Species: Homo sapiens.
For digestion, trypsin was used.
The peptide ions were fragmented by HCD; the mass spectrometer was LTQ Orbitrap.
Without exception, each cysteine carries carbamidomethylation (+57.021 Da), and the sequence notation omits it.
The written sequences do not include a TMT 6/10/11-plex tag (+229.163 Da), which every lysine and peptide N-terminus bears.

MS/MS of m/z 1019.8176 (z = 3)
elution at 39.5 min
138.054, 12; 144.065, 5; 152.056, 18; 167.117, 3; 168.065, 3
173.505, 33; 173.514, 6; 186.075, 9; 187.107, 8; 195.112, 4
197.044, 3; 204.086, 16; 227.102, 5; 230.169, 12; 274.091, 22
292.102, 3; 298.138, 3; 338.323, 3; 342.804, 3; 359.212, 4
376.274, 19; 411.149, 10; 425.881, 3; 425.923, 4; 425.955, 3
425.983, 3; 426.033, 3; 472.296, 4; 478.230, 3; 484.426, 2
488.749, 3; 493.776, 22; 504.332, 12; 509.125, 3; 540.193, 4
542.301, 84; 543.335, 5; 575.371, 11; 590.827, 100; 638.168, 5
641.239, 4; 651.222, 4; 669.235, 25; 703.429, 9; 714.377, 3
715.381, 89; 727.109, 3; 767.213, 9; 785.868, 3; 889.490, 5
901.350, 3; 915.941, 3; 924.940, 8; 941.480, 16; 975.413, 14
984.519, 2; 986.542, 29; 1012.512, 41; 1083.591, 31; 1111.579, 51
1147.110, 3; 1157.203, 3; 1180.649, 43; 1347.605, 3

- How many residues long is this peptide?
  Its length is 24 residues.

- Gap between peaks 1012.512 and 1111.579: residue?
  The gap is 99.067, which matches valine (V), residue mass 99.068.

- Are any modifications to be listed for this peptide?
  Yes, it has phosphorylation on S12.

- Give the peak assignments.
  376.274 (y1), 504.332 (y2), 575.371 (y3), 703.429 (y4), 889.490 (y6), 986.542 (y7), 493.776 (y7^2), 1083.591 (y8), 542.301 (y8^2), 1180.649 (y9), 590.827 (y9^2), 359.212 (b1), 472.296 (b2), 543.335 (b3), 715.381 (b5), 941.480 (b7), 1012.512 (b8), 1111.579 (b9), 924.940 (y15-H3PO4^2), 984.519 (a8), 167.117 (internal PP-CO), 195.112 (internal PP), 227.102 (internal PE), 298.138 (internal PEA), 478.230 (internal PPPGE), 509.125 (internal PES[+79.9663]D), 638.168 (internal PES[+79.9663]DE), 767.213 (internal PES[+79.9663]DEE), 230.169 (tag ion)

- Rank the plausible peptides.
  ELAGDPEAVPES[+79.9663]DEEPPPGEQAQK
Confidence: 99%
Other possibilities: nothing close